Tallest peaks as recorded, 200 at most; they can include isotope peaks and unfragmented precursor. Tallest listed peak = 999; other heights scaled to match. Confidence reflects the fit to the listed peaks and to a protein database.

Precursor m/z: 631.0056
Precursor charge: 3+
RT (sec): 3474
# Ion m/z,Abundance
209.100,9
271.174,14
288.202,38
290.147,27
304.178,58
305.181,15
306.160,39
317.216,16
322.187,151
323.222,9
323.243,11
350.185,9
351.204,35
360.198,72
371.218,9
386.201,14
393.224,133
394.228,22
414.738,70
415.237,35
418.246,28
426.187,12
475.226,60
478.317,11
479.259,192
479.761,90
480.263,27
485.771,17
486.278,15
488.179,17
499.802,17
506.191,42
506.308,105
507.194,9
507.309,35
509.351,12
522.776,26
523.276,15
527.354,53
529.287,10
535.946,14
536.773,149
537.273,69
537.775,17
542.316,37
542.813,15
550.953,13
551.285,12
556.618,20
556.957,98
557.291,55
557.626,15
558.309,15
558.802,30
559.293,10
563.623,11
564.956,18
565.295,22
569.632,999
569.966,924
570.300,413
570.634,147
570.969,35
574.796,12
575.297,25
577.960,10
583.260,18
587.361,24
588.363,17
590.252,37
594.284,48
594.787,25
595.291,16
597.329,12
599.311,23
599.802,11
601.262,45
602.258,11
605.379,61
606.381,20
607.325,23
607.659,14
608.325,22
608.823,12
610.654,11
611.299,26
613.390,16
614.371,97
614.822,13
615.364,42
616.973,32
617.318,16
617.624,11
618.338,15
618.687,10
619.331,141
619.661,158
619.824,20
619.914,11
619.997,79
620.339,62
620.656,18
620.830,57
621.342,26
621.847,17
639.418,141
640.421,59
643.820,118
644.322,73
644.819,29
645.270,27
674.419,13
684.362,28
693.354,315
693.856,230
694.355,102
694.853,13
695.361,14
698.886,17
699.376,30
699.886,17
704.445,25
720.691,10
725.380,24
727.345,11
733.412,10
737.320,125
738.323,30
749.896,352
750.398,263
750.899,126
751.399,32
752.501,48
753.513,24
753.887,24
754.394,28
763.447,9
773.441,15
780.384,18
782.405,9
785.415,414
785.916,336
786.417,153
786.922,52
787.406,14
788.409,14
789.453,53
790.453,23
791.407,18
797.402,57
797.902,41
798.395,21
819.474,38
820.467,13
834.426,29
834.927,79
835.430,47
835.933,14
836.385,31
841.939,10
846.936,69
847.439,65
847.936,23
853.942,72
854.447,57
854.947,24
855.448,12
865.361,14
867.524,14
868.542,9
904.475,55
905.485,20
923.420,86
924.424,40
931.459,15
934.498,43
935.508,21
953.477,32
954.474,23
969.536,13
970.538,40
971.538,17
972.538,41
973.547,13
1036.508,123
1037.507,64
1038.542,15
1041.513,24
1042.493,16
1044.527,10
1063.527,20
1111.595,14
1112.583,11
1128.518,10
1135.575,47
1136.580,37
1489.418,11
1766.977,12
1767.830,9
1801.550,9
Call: AIHAIVVDDESPREALR
Confidence: very strong, 99%
Mods: none; Elemental formula: C81H135N25O27; Mass error: -0.5 ppm; Intensity explained: 61%; Precursor neutral mass: 1889.995 Da; Order not fixed by the main ion series: P12-A15, L16-R17
Matched peaks:
271.17 → y(2)-NH3
288.20 → y(2)
304.18 → b(3)-H2O
305.18 → b(3)-H2O 13C
322.19 → b(3)
371.22 → y(6)²⁺
393.22 → b(4)
394.23 → b(4) 13C
414.74 → y(7)²⁺
415.24 → y(7)²⁺ 13C
479.26 → y(8)²⁺
479.76 → y(8)²⁺ 13C
480.26 → y(8)²⁺ 13C2
506.31 → b(5)
507.31 → b(5) 13C
536.77 → y(9)²⁺
537.27 → y(9)²⁺ 13C
537.78 → y(9)²⁺ 13C2
569.63 → y(15)³⁺
569.97 → y(15)³⁺ 13C
570.30 → y(15)³⁺ 13C2
570.63 → y(15)³⁺ 13C3
587.36 → b(6)-H2O
588.36 → b(6)-H2O 13C
594.28 → y(10)²⁺
594.79 → y(10)²⁺ 13C
595.29 → y(10)²⁺ 13C2
605.38 → b(6)
606.38 → b(6) 13C
607.33 → y(16)³⁺
607.66 → y(16)³⁺ 13C
643.82 → y(11)²⁺
644.32 → y(11)²⁺ 13C
644.82 → y(11)²⁺ 13C2
693.35 → y(12)²⁺
693.86 → y(12)²⁺ 13C
694.36 → y(12)²⁺ 13C2
694.85 → y(12)²⁺ 13C3
704.45 → b(7)
749.90 → y(13)²⁺
750.40 → y(13)²⁺ 13C
750.90 → y(13)²⁺ 13C2
751.40 → y(13)²⁺ 13C3
785.42 → y(14)²⁺
785.92 → y(14)²⁺ 13C
786.42 → y(14)²⁺ 13C2
786.92 → y(14)²⁺ 13C3
819.47 → b(8)
853.94 → y(15)²⁺
854.45 → y(15)²⁺ 13C
854.95 → y(15)²⁺ 13C2
855.45 → y(15)²⁺ 13C3
934.50 → b(9)
935.51 → b(9) 13C

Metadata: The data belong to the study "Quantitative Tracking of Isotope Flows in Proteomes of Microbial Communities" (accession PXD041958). Recorded for this sample: organism: acid mine drainage microbial community; material: biofilm; time: time point 0; setting: laboratory bioreactor, 40 °C, aerobic. For digestion, trypsin was used. Instrument = LTQ Orbitrap Velos; fragmentation = CID.